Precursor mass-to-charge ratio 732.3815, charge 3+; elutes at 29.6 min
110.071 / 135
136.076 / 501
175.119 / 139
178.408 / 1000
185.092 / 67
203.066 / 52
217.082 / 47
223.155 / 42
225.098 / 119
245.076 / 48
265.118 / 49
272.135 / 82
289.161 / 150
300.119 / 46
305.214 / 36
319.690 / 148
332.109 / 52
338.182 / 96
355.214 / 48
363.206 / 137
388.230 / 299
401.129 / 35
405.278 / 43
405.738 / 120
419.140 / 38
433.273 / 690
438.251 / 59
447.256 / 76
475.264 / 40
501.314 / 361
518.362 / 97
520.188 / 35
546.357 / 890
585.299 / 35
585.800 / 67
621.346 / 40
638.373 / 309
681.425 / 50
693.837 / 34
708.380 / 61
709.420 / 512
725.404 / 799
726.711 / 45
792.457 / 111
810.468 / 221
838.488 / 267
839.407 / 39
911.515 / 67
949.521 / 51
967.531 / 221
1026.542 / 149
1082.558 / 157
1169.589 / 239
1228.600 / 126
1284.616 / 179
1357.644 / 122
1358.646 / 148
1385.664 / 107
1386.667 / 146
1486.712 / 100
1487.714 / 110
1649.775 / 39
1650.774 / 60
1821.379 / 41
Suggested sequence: [TMTpro]-QIYTTDSDEISHIVNR
Estimated probability: 99%
Theoretical neutral mass: 2194.1191 Da
Precursor error: +1.6 ppm
Matched intensity: 84%
Cleavages seen: 15 of 15
From protein: Ewing's tumor-associated antigen 1 (ETAA1, Q9NY74)
Protein's organism: Homo sapiens
Neutral mass: 2194.123 Da
Order taken from the database: none
Identified fragments: y1 175.119; y2 289.161; y3 388.230; y4 501.314; y5 638.373; y5++ 319.690; y6 725.404; y6++ 363.206; y7 838.488; y8 967.531; y9 1082.558; y10 1169.589; y10++ 585.299; y11 1284.616; y12 1385.664; y13 1486.712; y14 1649.775; b1 433.273; b2 546.357; b3 709.420; b4 810.468; b5 911.515; b6 1026.542; b8 1228.600; b9 1357.644; y2-NH3 272.135; y5-NH3 621.346; y6-NH3 708.380; y8-H2O 949.521; y8-H2O++ 475.264; b4-H2O 792.457; a1 405.278; a2 518.362; a3 681.425; prec-NH3+++ 726.711; internal-DS 203.066; internal-TD 217.082; internal-SH 225.098; internal-DE 245.076; internal-YT 265.118; internal-SDE 332.109; internal-ISH 338.182; internal-TDSD 419.140; immonium H 110.071; immonium Y 136.076; tag ion 305.214; b9 iso1 1358.646; y12 iso1 1386.667; y13 iso1 1487.714; y14 iso1 1650.774

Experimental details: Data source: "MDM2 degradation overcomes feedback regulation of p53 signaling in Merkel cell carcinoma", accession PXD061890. Sample from Homo sapiens. Proteolysis was carried out with trypsin. The spectra come from Orbitrap Fusion Lumos, and fragmentation was by HCD.